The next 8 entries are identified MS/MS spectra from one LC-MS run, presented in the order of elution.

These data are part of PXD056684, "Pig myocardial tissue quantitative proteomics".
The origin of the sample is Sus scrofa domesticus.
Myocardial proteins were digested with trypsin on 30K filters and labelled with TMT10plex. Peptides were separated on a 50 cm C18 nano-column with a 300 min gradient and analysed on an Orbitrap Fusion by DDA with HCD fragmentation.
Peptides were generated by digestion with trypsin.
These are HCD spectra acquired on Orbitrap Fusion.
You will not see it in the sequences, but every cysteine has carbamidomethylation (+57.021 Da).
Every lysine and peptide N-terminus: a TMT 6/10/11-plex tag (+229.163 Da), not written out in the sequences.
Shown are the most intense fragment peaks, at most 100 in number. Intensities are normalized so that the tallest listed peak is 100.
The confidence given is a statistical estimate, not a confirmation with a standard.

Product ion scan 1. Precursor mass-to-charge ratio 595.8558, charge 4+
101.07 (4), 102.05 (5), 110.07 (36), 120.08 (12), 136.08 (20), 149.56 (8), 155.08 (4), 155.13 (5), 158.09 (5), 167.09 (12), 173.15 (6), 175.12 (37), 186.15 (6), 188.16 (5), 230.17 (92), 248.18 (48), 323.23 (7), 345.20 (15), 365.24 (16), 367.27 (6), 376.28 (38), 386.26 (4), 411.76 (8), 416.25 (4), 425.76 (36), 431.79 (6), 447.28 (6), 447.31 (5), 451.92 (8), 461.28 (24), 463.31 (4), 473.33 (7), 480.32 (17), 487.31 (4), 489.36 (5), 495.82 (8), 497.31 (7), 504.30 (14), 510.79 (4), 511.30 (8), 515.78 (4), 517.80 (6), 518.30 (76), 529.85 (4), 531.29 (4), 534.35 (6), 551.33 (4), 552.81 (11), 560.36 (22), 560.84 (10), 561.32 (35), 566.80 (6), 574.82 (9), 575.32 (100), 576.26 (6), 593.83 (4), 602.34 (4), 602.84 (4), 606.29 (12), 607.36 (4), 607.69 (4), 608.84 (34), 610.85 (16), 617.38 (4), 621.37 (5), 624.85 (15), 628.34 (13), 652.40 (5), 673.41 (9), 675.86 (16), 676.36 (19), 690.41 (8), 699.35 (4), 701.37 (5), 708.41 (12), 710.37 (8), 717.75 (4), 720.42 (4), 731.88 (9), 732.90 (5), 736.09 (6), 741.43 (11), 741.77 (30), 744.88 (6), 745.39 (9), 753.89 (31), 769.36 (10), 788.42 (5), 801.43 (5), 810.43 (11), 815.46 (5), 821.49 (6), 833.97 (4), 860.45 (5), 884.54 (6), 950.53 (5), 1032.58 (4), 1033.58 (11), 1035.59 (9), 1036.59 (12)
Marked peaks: y1 = 376.28, y2 = 463.31, y3 = 560.36, y8²⁺ = 673.41, b1 = 416.25, b4 = 1035.59, b4²⁺ = 518.30, b7²⁺ = 675.86, b9³⁺ = 607.69, imm(E) = 102.05, imm(F) = 120.08, cleaved tag = 230.17, b7²⁺+i = 676.36
Match: WFKDGEEIKPSK (confidence 0.99)

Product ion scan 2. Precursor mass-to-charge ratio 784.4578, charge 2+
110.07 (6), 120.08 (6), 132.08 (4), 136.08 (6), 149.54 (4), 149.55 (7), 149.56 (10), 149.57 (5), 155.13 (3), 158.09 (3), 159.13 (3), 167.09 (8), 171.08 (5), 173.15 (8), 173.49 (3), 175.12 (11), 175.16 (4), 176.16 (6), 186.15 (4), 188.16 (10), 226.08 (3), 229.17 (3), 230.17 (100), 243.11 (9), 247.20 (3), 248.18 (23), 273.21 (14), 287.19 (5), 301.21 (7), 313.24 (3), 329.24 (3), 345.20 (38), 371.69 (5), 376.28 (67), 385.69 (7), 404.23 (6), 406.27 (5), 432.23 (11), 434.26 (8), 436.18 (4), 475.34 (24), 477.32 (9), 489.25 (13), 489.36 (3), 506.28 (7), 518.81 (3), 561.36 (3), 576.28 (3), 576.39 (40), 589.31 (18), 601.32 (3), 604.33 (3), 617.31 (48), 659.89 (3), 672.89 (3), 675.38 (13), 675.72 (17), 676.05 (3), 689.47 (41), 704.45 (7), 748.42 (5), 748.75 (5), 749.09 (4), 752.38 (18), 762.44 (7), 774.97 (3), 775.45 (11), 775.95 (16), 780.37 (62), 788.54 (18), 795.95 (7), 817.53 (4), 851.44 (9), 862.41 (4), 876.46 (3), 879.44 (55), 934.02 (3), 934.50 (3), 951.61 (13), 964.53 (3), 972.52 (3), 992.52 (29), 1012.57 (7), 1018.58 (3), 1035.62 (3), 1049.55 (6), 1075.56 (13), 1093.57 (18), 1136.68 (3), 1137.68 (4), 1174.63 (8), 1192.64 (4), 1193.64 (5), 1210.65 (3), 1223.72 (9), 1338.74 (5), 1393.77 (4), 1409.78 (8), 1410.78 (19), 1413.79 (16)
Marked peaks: y1 = 376.28, y2 = 475.34, y3 = 576.39, y4 = 689.47, y5 = 788.54, y6 = 951.61, y8 = 1136.68, y9 = 1223.72, b1 = 345.20, b2 = 432.23, b3 = 489.25, b4 = 617.31, b5 = 780.37, b6 = 879.44, b7 = 992.52, b8 = 1093.57, b9 = 1192.64, b6-NH3 = 862.41, b8-H2O = 1075.56, b9-H2O = 1174.63, a2 = 404.23, a4 = 589.31, a5 = 752.38, a6 = 851.44, a7 = 964.53, precursor-H2O²⁺ = 775.45, precursor-NH3²⁺ = 775.95, int. SGQY = 436.18, imm(Y) = 136.08, cleaved tag = 230.17, y8+i = 1137.68, b9+i = 1193.64
Match: DSGQYVLTVK (confidence 0.99)

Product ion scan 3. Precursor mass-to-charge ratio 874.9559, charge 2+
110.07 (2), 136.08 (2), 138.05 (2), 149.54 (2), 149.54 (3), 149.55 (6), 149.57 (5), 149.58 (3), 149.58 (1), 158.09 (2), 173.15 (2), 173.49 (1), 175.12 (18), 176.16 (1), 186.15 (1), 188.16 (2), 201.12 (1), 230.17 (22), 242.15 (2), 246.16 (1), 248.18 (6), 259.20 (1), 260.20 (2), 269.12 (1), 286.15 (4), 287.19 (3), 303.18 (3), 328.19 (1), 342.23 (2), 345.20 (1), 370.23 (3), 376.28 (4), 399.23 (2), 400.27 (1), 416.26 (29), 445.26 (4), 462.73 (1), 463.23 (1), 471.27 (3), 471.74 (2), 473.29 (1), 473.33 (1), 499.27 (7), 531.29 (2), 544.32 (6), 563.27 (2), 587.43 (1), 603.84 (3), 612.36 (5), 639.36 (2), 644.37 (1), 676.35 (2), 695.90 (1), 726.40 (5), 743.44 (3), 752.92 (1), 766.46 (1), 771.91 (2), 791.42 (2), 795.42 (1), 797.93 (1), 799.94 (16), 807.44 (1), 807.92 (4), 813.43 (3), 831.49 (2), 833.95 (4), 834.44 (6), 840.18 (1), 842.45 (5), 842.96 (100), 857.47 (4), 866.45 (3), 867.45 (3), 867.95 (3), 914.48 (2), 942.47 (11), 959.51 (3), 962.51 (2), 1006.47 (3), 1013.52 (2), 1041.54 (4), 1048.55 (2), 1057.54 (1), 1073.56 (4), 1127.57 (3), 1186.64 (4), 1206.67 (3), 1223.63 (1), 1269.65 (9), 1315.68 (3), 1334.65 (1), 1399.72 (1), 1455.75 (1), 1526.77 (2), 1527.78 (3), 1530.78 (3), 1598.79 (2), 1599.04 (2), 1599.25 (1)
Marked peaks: y1 = 175.12, y2 = 303.18, y3 = 416.26, y4 = 531.29, y5 = 644.37, y6 = 743.44, y8 = 959.51, y9 = 1073.56, y10 = 1186.64, y11 = 1315.68, b1 = 287.19, b3 = 563.27, b4 = 676.35, b7 = 1006.47, y1-NH3 = 158.09, y2-NH3 = 286.15, y3-NH3 = 399.23, b2-CH4SO = 370.23, b3-CH4SO = 499.27, b4-CH4SO = 612.36, b5-CH4SO = 726.40, b6-CH4SO = 813.43, b7-CH4SO = 942.47, b8-CH4SO = 1041.54, b10-CH4SO = 1269.65, a1 = 259.20, precursor-CH4SO²⁺ = 842.96, int. VLD = 328.19, cleaved tag = 230.17
Match: GM(ox)ELNSEVLDIQR (confidence 0.99)

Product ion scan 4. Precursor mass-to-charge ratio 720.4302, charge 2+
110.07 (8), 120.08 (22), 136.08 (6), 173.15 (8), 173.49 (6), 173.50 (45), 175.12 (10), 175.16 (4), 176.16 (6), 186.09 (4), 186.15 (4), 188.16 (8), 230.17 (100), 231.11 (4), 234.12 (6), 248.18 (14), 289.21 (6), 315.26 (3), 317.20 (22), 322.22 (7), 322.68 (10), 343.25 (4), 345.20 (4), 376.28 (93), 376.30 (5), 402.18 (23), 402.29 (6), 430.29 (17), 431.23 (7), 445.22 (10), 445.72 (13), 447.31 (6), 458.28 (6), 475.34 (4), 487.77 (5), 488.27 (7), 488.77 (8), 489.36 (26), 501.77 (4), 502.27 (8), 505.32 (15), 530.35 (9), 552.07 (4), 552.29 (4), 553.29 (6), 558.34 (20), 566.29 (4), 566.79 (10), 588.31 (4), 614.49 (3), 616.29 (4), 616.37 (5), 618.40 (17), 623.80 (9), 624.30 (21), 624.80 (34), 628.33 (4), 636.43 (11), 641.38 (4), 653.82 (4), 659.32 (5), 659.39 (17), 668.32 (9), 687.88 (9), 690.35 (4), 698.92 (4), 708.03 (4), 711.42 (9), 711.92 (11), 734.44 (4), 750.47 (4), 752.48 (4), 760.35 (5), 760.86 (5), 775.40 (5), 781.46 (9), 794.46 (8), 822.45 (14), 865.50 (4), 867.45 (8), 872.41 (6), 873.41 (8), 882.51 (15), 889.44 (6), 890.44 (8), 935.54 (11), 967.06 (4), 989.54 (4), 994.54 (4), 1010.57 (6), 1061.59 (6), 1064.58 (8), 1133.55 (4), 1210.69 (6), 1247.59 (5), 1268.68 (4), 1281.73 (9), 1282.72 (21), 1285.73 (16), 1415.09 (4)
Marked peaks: y1 = 376.28, y2 = 505.32, y3 = 618.40, y4 = 781.46, y5 = 882.51, y6 = 1010.57, b1 = 317.20, b2 = 430.29, b3 = 558.34, b4 = 659.39, b5 = 822.45, b6 = 935.54, b7 = 1064.58, b4-H2O = 641.38, a1 = 289.21, a2 = 402.29, a3 = 530.35, a5 = 794.46, precursor-H2O²⁺ = 711.42, precursor-NH3²⁺ = 711.92, imm(Y) = 136.08, cleaved tag = 230.17
Match: SLQTYLEK (confidence 0.99)

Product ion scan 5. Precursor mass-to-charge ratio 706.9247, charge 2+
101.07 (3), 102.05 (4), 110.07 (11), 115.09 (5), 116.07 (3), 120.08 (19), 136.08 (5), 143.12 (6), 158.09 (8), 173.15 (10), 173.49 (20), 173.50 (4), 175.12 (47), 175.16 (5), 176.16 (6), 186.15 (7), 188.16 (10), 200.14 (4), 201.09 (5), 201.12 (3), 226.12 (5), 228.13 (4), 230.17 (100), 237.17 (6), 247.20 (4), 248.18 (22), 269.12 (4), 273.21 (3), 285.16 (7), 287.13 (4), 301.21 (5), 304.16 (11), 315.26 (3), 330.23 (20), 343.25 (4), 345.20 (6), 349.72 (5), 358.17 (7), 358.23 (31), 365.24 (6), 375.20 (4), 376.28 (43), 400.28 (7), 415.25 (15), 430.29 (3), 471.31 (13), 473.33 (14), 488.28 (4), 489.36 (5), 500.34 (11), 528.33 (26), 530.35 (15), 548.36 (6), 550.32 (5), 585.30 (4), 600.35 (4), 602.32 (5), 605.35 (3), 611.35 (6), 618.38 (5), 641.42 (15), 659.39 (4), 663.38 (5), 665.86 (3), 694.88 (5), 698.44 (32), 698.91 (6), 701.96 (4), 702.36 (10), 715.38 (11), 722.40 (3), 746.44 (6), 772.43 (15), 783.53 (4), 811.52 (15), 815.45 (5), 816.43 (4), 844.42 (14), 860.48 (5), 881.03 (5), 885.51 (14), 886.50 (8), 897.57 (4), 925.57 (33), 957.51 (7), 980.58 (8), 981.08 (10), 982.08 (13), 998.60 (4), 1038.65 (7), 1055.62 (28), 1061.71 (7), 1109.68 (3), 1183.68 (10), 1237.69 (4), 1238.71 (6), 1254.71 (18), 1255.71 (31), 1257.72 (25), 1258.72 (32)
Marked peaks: y1 = 175.12, y2 = 304.16, y3 = 375.20, y4 = 488.28, y5 = 602.32, y7 = 772.43, y8 = 885.51, y9 = 998.60, y10 = 1055.62, b1 = 358.23, b2 = 415.25, b3 = 528.33, b4 = 641.42, b5 = 698.44, b6 = 811.52, b7 = 925.57, b8 = 1038.65, b9 = 1109.68, y1-NH3 = 158.09, y2-NH3 = 287.13, y3-NH3 = 358.17, y5-NH3 = 585.30, y9-H2O = 980.58, a1 = 330.23, a3 = 500.34, a6 = 783.53, a7 = 897.57, int. GIN = 285.16, imm(Q) = 101.07, imm(E) = 102.05, cleaved tag = 230.17
Match: QGLLGINIAER (confidence 0.99)
Likely interfering peptide: QLEDELVSLQKK (3+, m/z 706.43): y1 = 376.28, b2 = 471.31, b3 = 600.35, b4 = 715.38, b5 = 844.42, b6 = 957.51, y5 = 1061.71

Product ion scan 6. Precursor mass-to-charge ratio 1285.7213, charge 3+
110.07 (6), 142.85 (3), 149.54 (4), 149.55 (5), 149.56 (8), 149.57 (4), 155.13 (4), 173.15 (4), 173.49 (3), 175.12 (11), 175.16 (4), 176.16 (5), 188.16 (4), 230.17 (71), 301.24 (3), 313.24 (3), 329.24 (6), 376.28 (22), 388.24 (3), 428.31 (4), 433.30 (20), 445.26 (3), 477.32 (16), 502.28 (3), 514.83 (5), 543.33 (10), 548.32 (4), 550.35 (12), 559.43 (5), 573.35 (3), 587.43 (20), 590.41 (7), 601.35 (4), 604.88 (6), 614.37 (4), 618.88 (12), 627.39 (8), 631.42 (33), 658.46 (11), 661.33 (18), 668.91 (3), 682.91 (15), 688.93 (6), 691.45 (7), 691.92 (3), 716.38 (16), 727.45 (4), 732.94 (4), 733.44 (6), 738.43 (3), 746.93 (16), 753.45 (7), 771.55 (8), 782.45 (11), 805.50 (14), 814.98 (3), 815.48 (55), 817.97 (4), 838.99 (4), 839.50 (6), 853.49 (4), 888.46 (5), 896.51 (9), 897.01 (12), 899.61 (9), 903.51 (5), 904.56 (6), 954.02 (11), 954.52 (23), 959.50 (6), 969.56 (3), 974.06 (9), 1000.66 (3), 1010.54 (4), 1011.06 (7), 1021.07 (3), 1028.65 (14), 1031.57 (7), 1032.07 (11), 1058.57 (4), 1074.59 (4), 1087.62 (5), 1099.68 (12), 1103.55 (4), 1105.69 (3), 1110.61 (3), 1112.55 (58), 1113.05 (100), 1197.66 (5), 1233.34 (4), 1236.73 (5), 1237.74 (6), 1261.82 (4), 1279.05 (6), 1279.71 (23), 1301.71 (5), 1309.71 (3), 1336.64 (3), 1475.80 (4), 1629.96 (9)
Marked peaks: y1 = 376.28, y12²⁺ = 903.51, b1 = 587.43, b2 = 658.46, b3 = 771.55, b4 = 899.61, b5 = 1028.65, b5²⁺ = 514.83, b6 = 1099.68, b6²⁺ = 550.35, b7 = 1236.73, b7²⁺ = 618.88, b8²⁺ = 682.91, b9²⁺ = 746.93, b9-NH3²⁺ = 738.43, a1 = 559.43, a5 = 1000.66, precursor-H2O³⁺ = 1279.71, imm(H) = 110.07, cleaved tag = 230.17, b7+i = 1237.74
Match: KALQEAHQQTLDDLQAEEDKVNSLSK (confidence 0.90)

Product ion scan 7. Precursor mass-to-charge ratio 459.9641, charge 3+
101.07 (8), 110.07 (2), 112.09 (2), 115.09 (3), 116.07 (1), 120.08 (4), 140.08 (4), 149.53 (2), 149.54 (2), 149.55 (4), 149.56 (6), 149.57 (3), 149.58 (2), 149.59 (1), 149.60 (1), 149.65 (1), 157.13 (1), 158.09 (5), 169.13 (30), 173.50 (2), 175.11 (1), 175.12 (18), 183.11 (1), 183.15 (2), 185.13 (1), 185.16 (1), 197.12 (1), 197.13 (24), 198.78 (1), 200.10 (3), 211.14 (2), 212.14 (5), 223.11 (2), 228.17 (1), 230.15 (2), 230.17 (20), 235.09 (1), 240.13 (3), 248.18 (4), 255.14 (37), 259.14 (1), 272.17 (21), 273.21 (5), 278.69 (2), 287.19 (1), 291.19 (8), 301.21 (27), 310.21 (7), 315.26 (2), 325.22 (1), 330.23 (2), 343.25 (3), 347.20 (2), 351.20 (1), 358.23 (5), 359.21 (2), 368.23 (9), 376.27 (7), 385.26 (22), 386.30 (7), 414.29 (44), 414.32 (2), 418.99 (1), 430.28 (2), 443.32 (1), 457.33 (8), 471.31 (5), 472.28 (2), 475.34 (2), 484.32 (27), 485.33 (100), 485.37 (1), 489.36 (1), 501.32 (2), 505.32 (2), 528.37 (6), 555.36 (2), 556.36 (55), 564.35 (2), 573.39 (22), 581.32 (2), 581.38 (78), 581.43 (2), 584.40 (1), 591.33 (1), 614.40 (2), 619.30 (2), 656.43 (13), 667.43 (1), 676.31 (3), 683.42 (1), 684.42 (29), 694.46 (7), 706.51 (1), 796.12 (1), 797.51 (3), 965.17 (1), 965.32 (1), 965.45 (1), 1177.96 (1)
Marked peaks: y1 = 175.12, y2 = 272.17, y3 = 385.26, y4 = 484.32, y5 = 581.38, y5²⁺ = 291.19, y6 = 694.46, b1 = 301.21, b2 = 414.29, b3 = 485.33, b4 = 556.36, b5 = 684.42, b6 = 797.51, y1-NH3 = 158.09, y2-NH3 = 255.14, y3-NH3 = 368.23, y5-NH3 = 564.35, a1 = 273.21, a2 = 386.30, a3 = 457.33, a4 = 528.37, a5 = 656.43, int. LA-CO = 157.13, int. PV-CO = 169.13, int. LP-CO = 183.15, int. LA = 185.13, int. PV = 197.13, int. AQ = 200.10, int. LP = 211.14, int. LPV = 310.21, imm(Q) = 101.07, imm(R-NH3) = 112.09, cleaved tag = 230.17
Match: ALAAQLPVLPR (confidence 0.99)

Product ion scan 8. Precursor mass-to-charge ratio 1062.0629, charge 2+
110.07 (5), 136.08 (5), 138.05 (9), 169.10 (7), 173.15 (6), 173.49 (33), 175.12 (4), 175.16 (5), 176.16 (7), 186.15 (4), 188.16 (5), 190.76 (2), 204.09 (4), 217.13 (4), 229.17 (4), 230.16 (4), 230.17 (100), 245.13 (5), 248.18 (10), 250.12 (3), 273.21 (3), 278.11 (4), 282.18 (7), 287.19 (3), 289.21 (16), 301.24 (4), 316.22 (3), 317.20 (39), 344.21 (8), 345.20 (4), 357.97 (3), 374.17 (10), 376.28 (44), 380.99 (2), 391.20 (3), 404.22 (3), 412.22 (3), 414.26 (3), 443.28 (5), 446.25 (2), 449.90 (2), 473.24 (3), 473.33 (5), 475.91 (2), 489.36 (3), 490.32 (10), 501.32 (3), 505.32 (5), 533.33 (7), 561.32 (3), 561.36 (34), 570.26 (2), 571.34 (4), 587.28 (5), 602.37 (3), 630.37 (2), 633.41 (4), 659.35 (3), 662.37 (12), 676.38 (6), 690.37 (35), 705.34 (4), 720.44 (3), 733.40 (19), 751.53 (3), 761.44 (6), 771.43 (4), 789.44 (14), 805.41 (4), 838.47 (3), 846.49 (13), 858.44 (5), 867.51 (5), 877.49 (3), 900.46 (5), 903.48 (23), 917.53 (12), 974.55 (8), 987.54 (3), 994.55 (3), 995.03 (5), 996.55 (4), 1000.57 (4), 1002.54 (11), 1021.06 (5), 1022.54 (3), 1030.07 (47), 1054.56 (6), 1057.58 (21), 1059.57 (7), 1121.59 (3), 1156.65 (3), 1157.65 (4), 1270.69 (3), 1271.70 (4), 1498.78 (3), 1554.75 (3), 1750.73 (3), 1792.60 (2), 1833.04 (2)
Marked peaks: y1 = 376.28, y2 = 490.32, y3 = 561.36, y4 = 676.38, y5 = 733.40, y6 = 846.49, y7 = 917.53, y9 = 1121.59, b1 = 317.20, b2 = 414.26, b4 = 690.37, b5 = 789.44, b6 = 903.48, b7 = 1002.54, b8 = 1059.57, y4-NH3 = 659.35, y8-CH4SO = 1000.57, y9-CH4SO = 1057.58, y10-CH4SO = 1156.65, y11-CH4SO = 1270.69, b5-H2O = 771.43, b13-CH4SO = 1498.78, a1 = 289.21, a3 = 533.33, a4 = 662.37, a5 = 761.44, a7 = 974.55, precursor-CH4SO²⁺ = 1030.07, int. PFE = 374.17, int. PFEV = 473.24, int. PFEVN = 587.28, cleaved tag = 230.17, y10-CH4SO+i = 1157.65, y11-CH4SO+i = 1271.70
Match: SPFEVNVGM(ox)ALGDANK (confidence 0.99)